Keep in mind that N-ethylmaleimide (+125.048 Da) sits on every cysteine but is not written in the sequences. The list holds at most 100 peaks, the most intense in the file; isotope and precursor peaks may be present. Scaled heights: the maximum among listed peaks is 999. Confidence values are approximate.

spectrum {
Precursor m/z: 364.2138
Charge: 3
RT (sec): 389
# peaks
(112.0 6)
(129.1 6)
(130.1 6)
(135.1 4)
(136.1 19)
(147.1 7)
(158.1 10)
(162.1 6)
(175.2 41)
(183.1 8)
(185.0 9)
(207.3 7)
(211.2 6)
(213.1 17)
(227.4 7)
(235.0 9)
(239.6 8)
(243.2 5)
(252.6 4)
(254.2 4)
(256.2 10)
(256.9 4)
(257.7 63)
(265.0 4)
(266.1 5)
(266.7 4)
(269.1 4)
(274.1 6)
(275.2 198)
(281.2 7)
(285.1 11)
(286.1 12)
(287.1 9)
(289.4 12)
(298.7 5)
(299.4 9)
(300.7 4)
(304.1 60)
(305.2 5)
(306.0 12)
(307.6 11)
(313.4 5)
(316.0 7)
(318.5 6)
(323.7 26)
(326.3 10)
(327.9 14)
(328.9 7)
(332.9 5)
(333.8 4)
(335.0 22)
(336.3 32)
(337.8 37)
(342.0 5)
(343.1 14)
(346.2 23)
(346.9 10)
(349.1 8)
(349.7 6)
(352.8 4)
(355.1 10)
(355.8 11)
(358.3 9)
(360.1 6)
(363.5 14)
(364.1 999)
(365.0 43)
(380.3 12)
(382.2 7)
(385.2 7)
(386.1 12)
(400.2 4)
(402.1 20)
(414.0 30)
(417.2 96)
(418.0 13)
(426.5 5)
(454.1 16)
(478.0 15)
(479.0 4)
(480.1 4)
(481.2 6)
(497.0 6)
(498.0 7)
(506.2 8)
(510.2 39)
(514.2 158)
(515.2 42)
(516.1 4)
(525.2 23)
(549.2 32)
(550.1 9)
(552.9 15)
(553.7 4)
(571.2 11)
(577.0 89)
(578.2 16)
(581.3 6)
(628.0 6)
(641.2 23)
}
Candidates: {"ALSKNPGYIK": 0.98}
Elemental formula: C50H83N13O14
Monoisotopic mass: 1089.6182 Da
Error: +1.2 ppm
Matched intensity: 14%
Bonds covered: 6 of 9
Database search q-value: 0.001
Protein: Prohibitin-2 (Phb2, O35129)
Location: 241-250
Organism: Mus musculus
Order not fixed by the main ion series: S3-K4, P6-G7, Y8-I9
Peak assignments: 136.1 = Imm-Y; 147.1 = y1; 185.0 = b2; 257.7 = b5++; 335.0 = b7++; 346.2 = y6++; 510.2 = y9++; 514.2 = b5; 515.2 = b5 13C

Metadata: Digestion protease: trypsin. Data were collected with HCD fragmentation on Orbitrap Fusion Lumos. Fragment m/z values are accurate only to about 0.5.